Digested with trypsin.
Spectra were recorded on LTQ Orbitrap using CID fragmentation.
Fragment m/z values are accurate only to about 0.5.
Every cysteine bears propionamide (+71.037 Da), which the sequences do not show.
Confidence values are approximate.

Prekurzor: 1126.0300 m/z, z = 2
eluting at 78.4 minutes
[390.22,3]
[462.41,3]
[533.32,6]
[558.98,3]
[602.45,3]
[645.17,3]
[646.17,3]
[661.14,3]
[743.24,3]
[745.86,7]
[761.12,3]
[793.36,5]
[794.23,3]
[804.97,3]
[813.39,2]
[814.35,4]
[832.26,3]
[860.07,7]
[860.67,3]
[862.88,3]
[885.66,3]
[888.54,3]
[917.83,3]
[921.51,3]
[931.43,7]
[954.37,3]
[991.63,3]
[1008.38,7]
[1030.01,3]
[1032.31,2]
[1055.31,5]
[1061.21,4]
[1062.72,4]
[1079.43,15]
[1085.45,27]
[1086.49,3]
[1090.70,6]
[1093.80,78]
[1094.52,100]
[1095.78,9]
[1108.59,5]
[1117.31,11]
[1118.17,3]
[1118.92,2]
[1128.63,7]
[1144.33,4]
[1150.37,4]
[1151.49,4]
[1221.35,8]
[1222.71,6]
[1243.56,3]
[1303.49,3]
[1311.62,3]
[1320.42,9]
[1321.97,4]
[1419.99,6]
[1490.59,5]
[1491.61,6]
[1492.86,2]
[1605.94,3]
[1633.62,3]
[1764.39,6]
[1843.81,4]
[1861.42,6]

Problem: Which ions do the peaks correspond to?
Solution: y6 793.36, y7 921.51, y8 1008.38, y9 1079.43, y10 1150.37, y11 1221.35, y12 1320.42, y14 1490.59, y14²⁺ 745.86, y16²⁺ 860.07, y21²⁺ 1090.70, b6 533.32, b8 761.12, b9 832.26, b10 931.43, b14 1243.56, y12-NH3 1303.49, b8-H2O 743.24, b9-H2O 814.35, b19-H2O 1843.81, y6 isotope 794.23, y14 isotope 1491.61

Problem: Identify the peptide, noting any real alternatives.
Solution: AAM[Oxidation]GADLDAVVAAASKCNDNTR [99%]